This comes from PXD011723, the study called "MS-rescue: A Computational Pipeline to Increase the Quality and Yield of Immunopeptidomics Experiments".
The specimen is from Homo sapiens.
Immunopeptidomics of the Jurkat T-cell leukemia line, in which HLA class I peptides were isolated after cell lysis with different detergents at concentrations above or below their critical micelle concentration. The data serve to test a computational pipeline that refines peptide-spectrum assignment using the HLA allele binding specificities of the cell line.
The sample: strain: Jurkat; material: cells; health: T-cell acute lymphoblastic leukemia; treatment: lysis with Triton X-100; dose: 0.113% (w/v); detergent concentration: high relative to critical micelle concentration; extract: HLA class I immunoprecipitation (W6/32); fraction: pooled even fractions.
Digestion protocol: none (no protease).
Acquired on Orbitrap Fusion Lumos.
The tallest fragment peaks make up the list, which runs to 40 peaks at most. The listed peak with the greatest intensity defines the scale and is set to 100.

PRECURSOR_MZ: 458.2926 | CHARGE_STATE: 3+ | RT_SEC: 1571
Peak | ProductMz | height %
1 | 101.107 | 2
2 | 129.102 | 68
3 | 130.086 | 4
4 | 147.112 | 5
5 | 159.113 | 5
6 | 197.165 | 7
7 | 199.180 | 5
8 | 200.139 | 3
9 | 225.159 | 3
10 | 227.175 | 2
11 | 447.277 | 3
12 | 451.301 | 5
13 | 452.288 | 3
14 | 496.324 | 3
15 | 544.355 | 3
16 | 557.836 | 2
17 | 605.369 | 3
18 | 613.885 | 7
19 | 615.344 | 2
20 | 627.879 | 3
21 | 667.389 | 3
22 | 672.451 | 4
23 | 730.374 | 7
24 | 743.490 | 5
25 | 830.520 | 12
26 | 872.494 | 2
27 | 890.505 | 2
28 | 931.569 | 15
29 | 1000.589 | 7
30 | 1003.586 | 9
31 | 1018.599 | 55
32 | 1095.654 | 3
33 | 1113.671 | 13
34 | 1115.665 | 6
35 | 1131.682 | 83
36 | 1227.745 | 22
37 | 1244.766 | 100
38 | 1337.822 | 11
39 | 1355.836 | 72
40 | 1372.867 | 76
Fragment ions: 101.107 is a1; 129.102 is y1-H2O; 130.086 is y1-NH3; 147.112 is y1; 199.180 is internal-LL-CO; 200.139 is internal-AK; 225.159 is b2-NH3; 227.175 is internal-LL; 452.288 is prec-H2O³⁺; 544.355 is y4; 557.836 is y10-NH3²⁺; 605.369 is b11-NH3²⁺; 613.885 is b11²⁺; 672.451 is y5; 743.490 is y6; 830.520 is y7; 931.569 is y8; 1000.589 is y9-H2O; 1018.599 is y9; 1113.671 is y10-H2O; 1131.682 is y10; 1227.745 is y11-NH3; 1244.766 is y11; 1372.867 is prec
Candidates, best first:
1. KLLSTSAKRIQK - 0.99
Modifications: none; Calculated monoisotopic mass: 1371.8562 Da; Cleavages seen: 9 of 11; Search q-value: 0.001; Protein match: Ubiquitin-conjugating enzyme E2 E1 (UBE2E1, P51965); Protein positions: 43-54; Species: Homo sapiens; Precursor neutral mass: 1371.856 Da; Order taken from the database: R9-Q11